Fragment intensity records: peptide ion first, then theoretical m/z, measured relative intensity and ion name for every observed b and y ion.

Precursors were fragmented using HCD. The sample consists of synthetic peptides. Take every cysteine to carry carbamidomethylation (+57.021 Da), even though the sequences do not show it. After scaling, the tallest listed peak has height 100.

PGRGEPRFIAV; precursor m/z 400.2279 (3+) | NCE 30
118.09 [45.00] <y1>
189.12 [17.00] <y2>
249.13 [5.00] <b5++>
311.18 [2.00] <b3>
375.70 [52.00] <b7++>
449.24 [58.98] <b8++>
497.25 [29.00] <b5>
505.78 [99.02] <b9++>
541.30 [100.00] <b10++>
551.31 [11.00] <y10++>
702.43 [2.00] <y6>

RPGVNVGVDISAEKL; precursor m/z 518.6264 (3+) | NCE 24
132.10 [13.00] <y1>
254.16 [3.00] <b2>
260.20 [16.00] <y2>
262.65 [8.00] <b5++>
274.16 [3.00] <y5++>
311.18 [1.00] <b3>
312.18 [18.99] <b6++>
330.70 [9.00] <y6++>
340.70 [46.00] <b7++>
388.21 [3.00] <y7++>
389.24 [9.00] <y3>
390.23 [22.00] <b8++>
410.25 [8.00] <b4>
437.75 [4.00] <y8++>
447.74 [40.99] <b9++>
460.28 [23.00] <y4>
466.26 [2.00] <y9++>
504.29 [13.00] <b10++>
515.79 [2.00] <y10++>
524.29 [52.98] <b5>
547.31 [100.00] <y5>
547.80 [9.00] <b11++>
583.32 [1.00] <b12++>
623.36 [22.00] <b6>
647.84 [3.00] <b13++>
660.39 [25.00] <y6>
680.38 [68.02] <b7>
711.89 [2.00] <b14++>
775.42 [62.99] <y7>
779.45 [18.01] <b8>
874.49 [12.00] <y8>
894.48 [41.99] <b9>
931.51 [18.99] <y9>
1007.56 [2.00] <b10>
1165.63 [1.00] <b12>
1294.68 [3.00] <b13>

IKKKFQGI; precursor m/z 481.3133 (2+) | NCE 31
132.10 [17.00] <y1>
189.12 [9.00] <y2>
242.19 [16.00] <b2>
317.18 [4.00] <y3>
387.26 [4.00] <b6++>
415.77 [6.00] <b7++>
424.77 [62.99] <y7++>
464.25 [7.00] <y4>
592.35 [21.00] <y5>
720.44 [100.00] <y6>
773.50 [6.00] <b6>
848.54 [34.01] <y7>

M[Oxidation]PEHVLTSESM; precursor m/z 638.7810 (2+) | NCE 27
150.06 [47.00] <y1>
237.09 [100.00] <y2>
245.10 [4.00] <b2>
362.18 [4.00] <b6++>
366.13 [6.00] <y3>
374.14 [1.00] <b3>
412.70 [9.00] <b7++>
453.16 [7.00] <y4>
456.22 [6.00] <b8++>
511.20 [7.00] <b4>
520.74 [20.00] <b9++>
554.21 [8.00] <y5>
564.26 [22.00] <b10++>
610.27 [23.00] <b5>
723.35 [41.99] <b6>
766.37 [1.00] <y7>
824.40 [32.01] <b7>
911.43 [14.00] <b8>
1040.47 [54.00] <b9>
1127.50 [18.99] <b10>
1129.52 [3.00] <y10>

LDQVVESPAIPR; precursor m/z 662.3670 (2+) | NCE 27
175.12 [2.00] <y1>
229.12 [12.00] <b2>
272.17 [49.00] <y2>
357.18 [73.00] <b3>
385.26 [3.00] <y3>
456.25 [37.99] <b4>
548.31 [6.00] <y10++>
553.35 [37.99] <y5>
555.31 [13.00] <b5>
640.38 [50.00] <y6>
684.36 [5.00] <b6>
769.42 [83.01] <y7>
771.39 [4.00] <b7>
868.49 [100.00] <y8>
939.48 [2.00] <b9>
967.56 [28.00] <y9>
1052.56 [3.00] <b10>
1095.62 [3.00] <y10>
1210.64 [1.00] <y11>

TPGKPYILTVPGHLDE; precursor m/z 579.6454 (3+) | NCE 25
148.06 [2.00] <y1>
199.11 [3.00] <b2>
263.09 [2.00] <y2>
334.16 [26.00] <y6++>
379.22 [10.00] <b7++>
383.69 [6.00] <y7++>
384.22 [5.00] <b4>
435.76 [14.00] <b8++>
486.28 [20.00] <b9++>
490.76 [2.00] <y9++>
513.23 [4.00] <y4>
535.82 [5.00] <b10++>
570.25 [2.00] <y5>
644.34 [3.00] <b6>
667.30 [100.00] <y6>
757.42 [16.00] <b7>
766.37 [11.00] <y7>
769.91 [2.00] <y14++>
818.44 [2.00] <y15++>
867.42 [12.00] <y8>
870.51 [5.00] <b8>
971.56 [7.00] <b9>
980.50 [4.00] <y9>
1070.62 [3.00] <b10>

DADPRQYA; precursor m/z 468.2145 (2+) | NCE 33
187.07 [39.99] <b2>
253.12 [6.00] <y2>
302.10 [11.00] <b3>
317.67 [10.00] <y5++>
537.28 [3.00] <y4>
555.25 [2.00] <b5>
634.33 [100.00] <y5>
683.31 [6.00] <b6>
749.36 [5.00] <y6>